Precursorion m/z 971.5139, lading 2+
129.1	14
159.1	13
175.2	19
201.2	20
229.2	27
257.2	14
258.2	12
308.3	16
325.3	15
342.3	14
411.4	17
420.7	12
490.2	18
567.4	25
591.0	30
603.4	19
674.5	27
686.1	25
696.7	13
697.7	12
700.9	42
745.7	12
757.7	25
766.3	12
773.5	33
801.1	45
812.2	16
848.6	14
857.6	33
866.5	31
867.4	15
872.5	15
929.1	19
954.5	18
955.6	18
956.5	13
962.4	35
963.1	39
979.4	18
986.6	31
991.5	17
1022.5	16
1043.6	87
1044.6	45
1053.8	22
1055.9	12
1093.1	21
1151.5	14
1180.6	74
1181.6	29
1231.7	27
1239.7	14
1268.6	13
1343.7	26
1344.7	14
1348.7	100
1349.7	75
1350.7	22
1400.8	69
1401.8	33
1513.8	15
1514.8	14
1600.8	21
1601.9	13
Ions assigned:
- imm(W), 159.1
- y1, 175.2
- a2, 201.2
- b2, 229.2
- b3, 342.3
- b4-H2O, 411.4
- y3, 490.2
- y10++, 591.0
- y4, 603.4
- y5, 674.5
- y12++, 700.9
- y13++, 757.7
- y6, 773.5
- y14++, 801.1
- y15-H2O++, 848.6
- y15++, 857.6
- y7, 872.5
- prec-H2O++, 962.4
- y8, 986.6
- y9, 1043.6
- y9 13C, 1044.6
- y10, 1180.6
- y10 13C, 1181.6
- b12, 1268.6
- y11, 1343.7
- y11 13C, 1344.7
- y12, 1400.8
- y12 13C, 1401.8
- y13, 1513.8
- y13 13C, 1514.8
- y14, 1600.8
- y14 13C, 1601.9
Leading candidate: EVLSLGYHGNVVALWER - firm
Modified residues: none
Calculated monoisotopic mass: 1941.0108 Da
Backbone bonds with an ion: 14 of 16
Protein match: Urocanate hydratase (UROC1, Q96N76)
Position in protein: 308-324
Protein's organism: Homo sapiens
Observed mass: 1941.013 Da
Residues whose order the peaks leave open: E1-V2, W15-E16

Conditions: Source species: Homo sapiens. enzyme=trypsin. Fragmentation was carried out by HCD, with Orbitrap Fusion as the instrument. Expect fragment mass errors of up to 0.5 m/z.